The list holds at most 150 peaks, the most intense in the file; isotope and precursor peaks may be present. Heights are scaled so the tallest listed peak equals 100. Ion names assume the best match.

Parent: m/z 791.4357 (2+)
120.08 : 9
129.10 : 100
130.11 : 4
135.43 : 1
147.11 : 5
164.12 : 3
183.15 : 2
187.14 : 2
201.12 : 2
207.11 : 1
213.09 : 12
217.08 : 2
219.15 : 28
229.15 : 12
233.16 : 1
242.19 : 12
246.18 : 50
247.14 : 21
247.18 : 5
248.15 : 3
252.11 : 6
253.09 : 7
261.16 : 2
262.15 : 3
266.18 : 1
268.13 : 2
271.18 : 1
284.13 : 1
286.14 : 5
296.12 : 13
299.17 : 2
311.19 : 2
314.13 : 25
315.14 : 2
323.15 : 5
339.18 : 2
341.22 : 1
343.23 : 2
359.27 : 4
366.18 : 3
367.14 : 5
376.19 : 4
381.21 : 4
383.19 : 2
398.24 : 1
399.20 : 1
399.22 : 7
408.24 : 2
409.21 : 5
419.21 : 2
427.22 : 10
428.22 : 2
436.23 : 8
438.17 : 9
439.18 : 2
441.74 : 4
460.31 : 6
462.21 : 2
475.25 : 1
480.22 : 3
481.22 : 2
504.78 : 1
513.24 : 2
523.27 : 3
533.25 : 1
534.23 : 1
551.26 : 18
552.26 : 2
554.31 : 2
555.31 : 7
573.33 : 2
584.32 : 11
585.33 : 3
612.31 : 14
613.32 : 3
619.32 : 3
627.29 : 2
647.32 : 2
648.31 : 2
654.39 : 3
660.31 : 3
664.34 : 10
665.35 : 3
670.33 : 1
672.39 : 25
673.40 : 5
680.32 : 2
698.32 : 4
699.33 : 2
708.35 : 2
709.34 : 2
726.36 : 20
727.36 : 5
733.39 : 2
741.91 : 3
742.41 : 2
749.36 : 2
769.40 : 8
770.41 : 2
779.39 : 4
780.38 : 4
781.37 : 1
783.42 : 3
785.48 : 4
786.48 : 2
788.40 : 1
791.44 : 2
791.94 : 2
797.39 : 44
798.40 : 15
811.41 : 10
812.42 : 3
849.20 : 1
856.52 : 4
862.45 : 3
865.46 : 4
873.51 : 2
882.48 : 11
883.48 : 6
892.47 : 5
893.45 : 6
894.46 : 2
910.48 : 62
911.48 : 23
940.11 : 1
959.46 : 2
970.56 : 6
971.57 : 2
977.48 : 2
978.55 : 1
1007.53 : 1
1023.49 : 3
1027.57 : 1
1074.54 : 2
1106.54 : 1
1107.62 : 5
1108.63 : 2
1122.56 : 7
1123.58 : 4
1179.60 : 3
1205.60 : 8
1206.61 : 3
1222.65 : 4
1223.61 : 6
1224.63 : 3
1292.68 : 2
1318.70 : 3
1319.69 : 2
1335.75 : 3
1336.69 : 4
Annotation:
y2	246.18
y3	359.27
y4	460.31
y6	672.39
y7	785.48
y8	856.52
y9	970.56
y10	1107.62
y10(2+)	554.31
y11	1222.65
y13(2+)	741.91
b2	247.14
b4	475.25
b5	612.31
b6	726.36
b7	797.39
b7(2+)	399.20
b8	910.48
b9	1007.53
b10	1122.56
b11	1223.61
b12	1336.69
y2-NH3	229.15
y6-H2O	654.39
y13-NH3(2+)	733.39
b6-H2O	708.35
b6-NH3	709.34
b7-H2O	779.39
b7-NH3	780.38
b8-H2O	892.47
b8-NH3	893.45
b11-H2O	1205.60
a2	219.15
a5	584.32
a7	769.40
a8	882.48
p(2+)	791.44
int(PD)	213.09
int(DT)	217.08
int(FL-CO)	233.16
int(LK)	242.19
int(HN)	252.11
int(DH)	253.09
int(FL)	261.16
int(PDT-H2O)	296.12
int(NAL)	299.17
int(PDT)	314.13
int(HNA)	323.15
int(TLK)	343.23
int(LDH)	366.18
int(DHN)	367.14
int(FLD)	376.19
int(LPDT)	427.22
int(HNAL)	436.23
int(DHNA)	438.17
int(LDHN)	480.22
int(FLDH)	513.24
int(PDTLK)	555.31
F immonium	120.08
y2 isotope	247.18
b2 isotope	248.15
int(PDT) isotope	315.14
int(LPDT) isotope	428.22
int(DHNA) isotope	439.18
int(LDHN) isotope	481.22
a5 isotope	585.33
b5 isotope	613.32
y6 isotope	673.40
b6 isotope	727.36
y13(2+) isotope	742.41
a7 isotope	770.41
y7 isotope	786.48
p(2+) isotope	791.94
b7 isotope	798.40
a8 isotope	883.48
b8-NH3 isotope	894.46
b8 isotope	911.48
y9 isotope	971.57
b11-H2O isotope	1206.61
Best candidate: VFLDHNALPDTLKV - very high, 99%
Mods: none
Chemical formula: C73H116N18O21
Theoretical neutral mass: 1580.8562 Da
Error: +0.4 ppm
Intensity explained: 68%
Species: Homo sapiens
Observed mass: 1580.857 Da

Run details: Species of origin: Homo sapiens. Recorded for this sample: clinical group: histologically normal; time: adult; material: monocytes; extract: basic reversed-phase peptide fractionation; method: basic reversed-phase fractionation, LTQ Orbitrap Elite; fraction: 03. Fragmentation used: HCD.